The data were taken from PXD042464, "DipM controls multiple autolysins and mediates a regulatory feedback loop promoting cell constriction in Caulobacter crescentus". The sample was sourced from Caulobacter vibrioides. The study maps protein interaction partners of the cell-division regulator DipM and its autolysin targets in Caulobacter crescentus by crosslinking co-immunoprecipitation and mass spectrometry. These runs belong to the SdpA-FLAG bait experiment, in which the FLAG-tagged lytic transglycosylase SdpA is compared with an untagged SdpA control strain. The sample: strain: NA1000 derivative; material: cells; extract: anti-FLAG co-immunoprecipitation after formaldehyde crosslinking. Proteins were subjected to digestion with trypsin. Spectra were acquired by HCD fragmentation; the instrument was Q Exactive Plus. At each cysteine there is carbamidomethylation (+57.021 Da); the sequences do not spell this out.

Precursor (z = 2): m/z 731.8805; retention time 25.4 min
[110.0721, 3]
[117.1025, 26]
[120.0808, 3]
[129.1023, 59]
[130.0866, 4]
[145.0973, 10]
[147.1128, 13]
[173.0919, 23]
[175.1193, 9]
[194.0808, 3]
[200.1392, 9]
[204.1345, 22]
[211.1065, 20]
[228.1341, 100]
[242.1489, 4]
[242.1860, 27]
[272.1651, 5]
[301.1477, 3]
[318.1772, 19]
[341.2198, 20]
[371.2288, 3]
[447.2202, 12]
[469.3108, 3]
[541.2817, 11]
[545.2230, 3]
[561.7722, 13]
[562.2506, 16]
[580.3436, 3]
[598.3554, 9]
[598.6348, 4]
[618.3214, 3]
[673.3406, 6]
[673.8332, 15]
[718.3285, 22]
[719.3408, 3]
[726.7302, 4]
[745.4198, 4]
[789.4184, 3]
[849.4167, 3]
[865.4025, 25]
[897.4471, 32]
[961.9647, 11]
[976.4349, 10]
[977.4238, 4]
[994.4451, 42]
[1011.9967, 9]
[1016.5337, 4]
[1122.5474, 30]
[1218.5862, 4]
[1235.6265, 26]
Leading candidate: VQLKEFGVDENGK
Chance of being right: 99%
Mods: none; Elemental formula: C64H103N17O22; Share of listed intensity explained: 78%; Bond coverage: 10 of 12; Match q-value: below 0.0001; Protein: 30S ribosomal protein S1 (CCNA_03702, A0A0H3CCW5); Protein positions: 57-69; Protein's organism: Caulobacter vibrioides; Precursor neutral mass: 1461.746 Da
What each peak is: imm F (120.0808), y1-H2O (129.1023), y1-NH3 (130.0866), y1 (147.1128), a2 (200.1392), y2 (204.1345), b2-NH3 (211.1065), b2 (228.1341), int. QL (242.1489), int. LK (242.1860), y3-NH3 (301.1477), y3 (318.1772), b3 (341.2198), int. LKE (371.2288), y4 (447.2202), b4 (469.3108), y5-NH3 (545.2230), y10^2+ (561.7722), y5 (562.2506), b5-H2O (580.3436), b5 (598.3554), y11^2+ (618.3214), y12-H2O^2+ (673.3406), y12-NH3^2+ (673.8332), y7 (718.3285), b6 (745.4198), y8 (865.4025), y9-H2O (976.4349), y9-NH3 (977.4238), y9 (994.4451), b9 (1016.5337), y10 (1122.5474), y11-NH3 (1218.5862), y11 (1235.6265)